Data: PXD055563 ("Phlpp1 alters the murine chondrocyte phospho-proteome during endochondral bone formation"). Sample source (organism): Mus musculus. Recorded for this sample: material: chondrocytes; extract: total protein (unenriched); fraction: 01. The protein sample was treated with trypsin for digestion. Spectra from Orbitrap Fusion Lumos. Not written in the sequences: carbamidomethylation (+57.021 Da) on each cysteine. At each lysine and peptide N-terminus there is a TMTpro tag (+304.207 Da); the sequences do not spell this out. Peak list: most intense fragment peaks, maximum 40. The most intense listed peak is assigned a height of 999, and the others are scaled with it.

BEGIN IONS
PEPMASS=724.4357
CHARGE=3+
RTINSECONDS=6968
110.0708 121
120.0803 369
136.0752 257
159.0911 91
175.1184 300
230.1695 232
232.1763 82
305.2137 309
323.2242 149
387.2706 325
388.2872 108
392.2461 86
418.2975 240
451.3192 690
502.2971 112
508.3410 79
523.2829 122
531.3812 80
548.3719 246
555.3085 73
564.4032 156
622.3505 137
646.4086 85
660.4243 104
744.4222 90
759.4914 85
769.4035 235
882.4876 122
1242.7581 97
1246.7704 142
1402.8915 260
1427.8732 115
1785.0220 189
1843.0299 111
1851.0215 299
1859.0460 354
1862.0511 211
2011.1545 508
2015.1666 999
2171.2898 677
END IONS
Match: SYVDLLKLEDVLR
Conf.: secure, 99%
Runners-up: none close
Elemental formula: C87[13C]14H169N19[15N]4O28
Monoisotopic mass: 2170.2859 Da
Precursor mass error: -0.3 ppm
Protein: N-alpha-acetyltransferase 15, NatA auxiliary subunit (Naa15, Q80UM3)
Location: 537-549
Neutral mass: 2170.285 Da
Stretches of unproven order: V3-D4, L6-K7, L8-E9, V11-L12
Marked peaks: 136.0752 immonium Y, 175.1184 y1, 305.2137 whole tag, 387.2706 y3, 392.2461 b1, 502.2971 y4, 555.3085 b2, 744.4222 y6, 769.4035 b4, 882.4876 b5, 1402.8915 y9, 1427.8732 b7, 1785.0220 b10, 2171.2898 parent